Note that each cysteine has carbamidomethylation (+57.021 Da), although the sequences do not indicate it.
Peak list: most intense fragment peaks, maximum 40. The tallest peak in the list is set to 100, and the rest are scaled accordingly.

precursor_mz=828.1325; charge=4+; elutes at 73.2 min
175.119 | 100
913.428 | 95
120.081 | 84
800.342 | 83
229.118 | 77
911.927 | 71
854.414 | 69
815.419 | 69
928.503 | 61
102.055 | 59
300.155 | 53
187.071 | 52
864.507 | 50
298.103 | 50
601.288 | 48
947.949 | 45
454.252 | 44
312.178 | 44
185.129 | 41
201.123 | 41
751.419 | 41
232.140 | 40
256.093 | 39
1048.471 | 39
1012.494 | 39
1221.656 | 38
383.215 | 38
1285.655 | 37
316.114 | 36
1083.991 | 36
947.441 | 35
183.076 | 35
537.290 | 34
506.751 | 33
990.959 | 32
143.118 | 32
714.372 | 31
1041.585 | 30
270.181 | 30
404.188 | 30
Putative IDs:
1. VADQGEEGIVEADSADGSFM(+15.99)DELLTLM(+15.99)AAHR (prob. 90%)
PTMs: oxidation on M20 and oxidation on M27
Formula: C137H217N37O54S2
Mass error: +5.9 ppm
Explained intensity: 52%
Bond coverage: 10 of 30
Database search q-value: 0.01
Marked peaks:
175.119 → y(1)
312.178 → y(2)
383.215 → y(3)
454.252 → y(4)
601.288 → y(5)
714.372 → y(6)
815.419 → y(7)
928.503 → y(8)
1041.585 → y(9)
1285.655 → y(11)
537.290 → y(5)-CH4SO
751.419 → y(7)-CH4SO
864.507 → y(8)-CH4SO
1221.656 → y(11)-CH4SO
143.118 → a(2)
270.181 → int. GIV
298.103 → int. GEE-H2O
300.155 → int. EGI
316.114 → int. GEE
102.055 → imm(E)
120.081 → imm(F)

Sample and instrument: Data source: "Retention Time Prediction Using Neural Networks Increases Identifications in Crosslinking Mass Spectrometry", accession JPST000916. Sample organism: Escherichia coli. Digestion of the proteins employed trypsin. The instrument was Q Exactive.